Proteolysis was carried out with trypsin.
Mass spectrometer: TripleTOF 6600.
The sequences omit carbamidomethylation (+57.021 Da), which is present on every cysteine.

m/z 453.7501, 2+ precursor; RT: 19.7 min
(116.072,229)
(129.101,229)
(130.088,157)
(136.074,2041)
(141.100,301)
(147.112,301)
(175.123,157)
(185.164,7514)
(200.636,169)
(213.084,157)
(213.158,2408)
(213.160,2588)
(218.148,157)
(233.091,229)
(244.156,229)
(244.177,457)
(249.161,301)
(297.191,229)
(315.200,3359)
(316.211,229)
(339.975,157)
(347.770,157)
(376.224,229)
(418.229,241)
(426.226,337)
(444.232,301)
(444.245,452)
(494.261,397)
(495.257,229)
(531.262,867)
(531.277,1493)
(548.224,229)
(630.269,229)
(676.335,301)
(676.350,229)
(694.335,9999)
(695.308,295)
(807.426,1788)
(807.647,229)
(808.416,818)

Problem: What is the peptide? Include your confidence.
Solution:
- VLYSEPAK, 99%

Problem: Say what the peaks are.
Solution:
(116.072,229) ?
(129.101,229) y1-18
(130.088,157) y1-17
(136.074,2041) imm. Y
(141.100,301) ?
(147.112,301) y1
(175.123,157) ?
(185.164,7514) a2
(200.636,169) ?
(213.084,157) ?
(213.158,2408) ?
(213.160,2588) b2
(218.148,157) y2
(233.091,229) ?
(244.156,229) ?
(244.177,457) ?
(249.161,301) ?
(297.191,229) y3-18
(315.200,3359) y3
(316.211,229) ?
(339.975,157) ?
(347.770,157) ?
(376.224,229) b3
(418.229,241) ?
(426.226,337) y4-18
(444.232,301) ?
(444.245,452) y4
(494.261,397) ?
(495.257,229) ?
(531.262,867) ?
(531.277,1493) y5
(548.224,229) ?
(630.269,229) ?
(676.335,301) y6-18
(676.350,229) ?
(694.335,9999) y6
(695.308,295) ?
(807.426,1788) y7
(807.647,229) ?
(808.416,818) y7+i

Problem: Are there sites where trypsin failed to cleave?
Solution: Missed sites: 0.

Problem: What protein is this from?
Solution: Prolyl endopeptidase (VIT_10s0071g00940, F6HVY4), residues 704 to 711 (shared; other genes: 1).